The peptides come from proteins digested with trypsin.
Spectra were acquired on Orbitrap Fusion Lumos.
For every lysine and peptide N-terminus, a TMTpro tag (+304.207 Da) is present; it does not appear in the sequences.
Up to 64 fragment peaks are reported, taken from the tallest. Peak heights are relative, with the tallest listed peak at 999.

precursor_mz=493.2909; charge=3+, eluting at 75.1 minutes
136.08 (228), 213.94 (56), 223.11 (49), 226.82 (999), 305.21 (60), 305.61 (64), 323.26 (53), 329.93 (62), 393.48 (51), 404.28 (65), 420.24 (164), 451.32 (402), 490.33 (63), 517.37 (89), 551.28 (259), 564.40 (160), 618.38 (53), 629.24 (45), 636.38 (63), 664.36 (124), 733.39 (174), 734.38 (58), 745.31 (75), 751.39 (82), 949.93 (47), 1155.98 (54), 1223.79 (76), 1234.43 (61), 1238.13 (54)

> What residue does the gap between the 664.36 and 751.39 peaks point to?
gap=87.03; residue=serine (S); residue mass=87.03

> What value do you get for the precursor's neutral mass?
Mass (neutral) 1476.851 Da, computed as (m/z − 1.00728) × 3.

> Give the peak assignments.
451.32: y1 +K
564.40: y2 +L
420.24: b1 +D
551.28: b2 +M
664.36: b3 +I
751.39: b4 +S
733.39: b4-H2O
636.38: a3
136.08: immonium Y
305.21: tag ion

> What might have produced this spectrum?
DMISYLK - high

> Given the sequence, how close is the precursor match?
With a calculated m/z of 493.2909, the error comes to +0.1 ppm.

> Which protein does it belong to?
DNA 3'-5' helicase (pcrA, Q6MI36), residues 397 to 403.

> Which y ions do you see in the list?
y1 and y2.